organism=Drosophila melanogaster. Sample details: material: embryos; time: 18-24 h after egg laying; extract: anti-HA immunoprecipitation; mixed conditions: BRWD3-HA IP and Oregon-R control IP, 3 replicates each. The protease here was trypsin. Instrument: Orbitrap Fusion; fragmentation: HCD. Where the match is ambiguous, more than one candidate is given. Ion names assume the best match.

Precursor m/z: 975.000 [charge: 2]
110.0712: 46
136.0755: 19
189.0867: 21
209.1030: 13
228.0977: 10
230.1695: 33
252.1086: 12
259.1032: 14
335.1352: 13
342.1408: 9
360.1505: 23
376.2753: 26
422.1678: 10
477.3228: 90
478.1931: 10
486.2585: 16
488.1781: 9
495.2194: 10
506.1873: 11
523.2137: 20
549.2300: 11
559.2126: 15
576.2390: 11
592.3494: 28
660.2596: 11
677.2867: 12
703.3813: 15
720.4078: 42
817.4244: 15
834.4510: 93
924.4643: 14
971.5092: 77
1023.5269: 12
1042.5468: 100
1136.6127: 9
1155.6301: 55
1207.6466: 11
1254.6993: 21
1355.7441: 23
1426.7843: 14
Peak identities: {"imm(H)": 110.0712, "imm(Y)": 136.0755, "b2": 189.0867, "internal AH": 209.1030, "b3-18": 228.0977, "cleaved tag": 230.1695, "internal HN": 252.1086, "internal SGN": 259.1032, "internal GNY": 335.1352, "b4-18": 342.1408, "b4": 360.1505, "y1": 376.2753, "internal SGNY": 422.1678, "y2": 477.3228, "a5": 495.2194, "b5-17": 506.1873, "b5": 523.2137, "b6-18": 576.2390, "y3": 592.3494, "b7-18": 677.2867, "y4-17": 703.3813, "y4": 720.4078, "y5-17": 817.4244, "y5": 834.4510, "y6": 971.5092, "y7": 1042.5468, "y8": 1155.6301, "y9": 1254.6993, "y10": 1355.7441, "y11": 1426.7843}
Match: TSGNYATVIAHNQDTK[TMT6plex]
Confidence: very high
Alternative assignments: n/a
Matched intensity: 88%
Stretches of unproven order: T1-S2, G3-N4